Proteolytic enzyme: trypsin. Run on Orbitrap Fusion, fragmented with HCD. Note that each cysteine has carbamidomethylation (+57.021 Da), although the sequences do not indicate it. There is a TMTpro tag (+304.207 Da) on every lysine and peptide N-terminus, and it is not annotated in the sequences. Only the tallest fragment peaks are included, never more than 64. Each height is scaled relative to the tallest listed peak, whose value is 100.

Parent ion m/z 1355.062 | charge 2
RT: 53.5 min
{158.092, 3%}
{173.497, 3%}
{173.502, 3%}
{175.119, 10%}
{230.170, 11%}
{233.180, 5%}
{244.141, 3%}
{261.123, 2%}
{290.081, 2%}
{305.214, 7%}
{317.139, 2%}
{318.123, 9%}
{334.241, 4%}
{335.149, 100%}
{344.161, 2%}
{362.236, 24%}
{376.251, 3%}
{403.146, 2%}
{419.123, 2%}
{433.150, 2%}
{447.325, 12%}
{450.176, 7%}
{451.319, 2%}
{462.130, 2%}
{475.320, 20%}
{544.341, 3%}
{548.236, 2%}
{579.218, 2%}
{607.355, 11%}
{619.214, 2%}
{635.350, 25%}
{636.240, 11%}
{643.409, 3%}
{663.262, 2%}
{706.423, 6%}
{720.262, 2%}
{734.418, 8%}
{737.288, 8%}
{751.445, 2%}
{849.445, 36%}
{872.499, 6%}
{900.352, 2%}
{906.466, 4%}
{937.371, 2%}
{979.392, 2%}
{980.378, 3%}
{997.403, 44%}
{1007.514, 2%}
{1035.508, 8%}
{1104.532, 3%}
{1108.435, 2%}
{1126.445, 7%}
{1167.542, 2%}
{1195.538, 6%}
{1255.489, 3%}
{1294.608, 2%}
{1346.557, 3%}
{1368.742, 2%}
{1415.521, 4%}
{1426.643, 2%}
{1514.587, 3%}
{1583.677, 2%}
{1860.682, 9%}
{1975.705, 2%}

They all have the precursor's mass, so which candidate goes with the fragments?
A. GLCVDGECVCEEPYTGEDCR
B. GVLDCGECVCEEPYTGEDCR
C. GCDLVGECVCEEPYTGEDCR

Candidate A.

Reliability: 0.99
Interpreted peaks: 335.149 is y2 | 997.403 is y8 | 849.445 is b5 | 635.350 is b3 | 362.236 is b1 | 475.320 is b2 | 447.325 is a2 | 607.355 is a3 | 636.240 is y5 | 175.119 is y1 | 1860.682 is y15 | 318.123 is y2-NH3 | 734.418 is b4 | 737.288 is y6 | 1035.508 is b7 | 305.214 is whole tag | 450.176 is y3 | 1126.445 is y9 | 1195.538 is b8 | 706.423 is a4 | 906.466 is b6 | 1415.521 is y11 | 334.241 is a1 | 980.378 is y8-NH3 | 1346.557 is precursor-NH3²⁺ | 1514.587 is y12 | 158.092 is y1-NH3 | 1255.489 is y10 | 1007.514 is a7 | 900.352 is y7 | 290.081 is internal EC | 579.218 is y4 | 1294.608 is b9 | 1167.542 is a8 | 663.262 is internal PYTGED | 1583.677 is b11 | 433.150 is y3-NH3 | 403.146 is internal TGED | 261.123 is internal PY | 720.262 is y6-NH3 | 419.123 is internal CEE | 462.130 is internal DGEC | 619.214 is y5-NH3 | 1108.435 is y9-H2O | 317.139 is y2-H2O | 548.236 is internal PYTGE | 979.392 is y8-H2O | 1975.705 is y16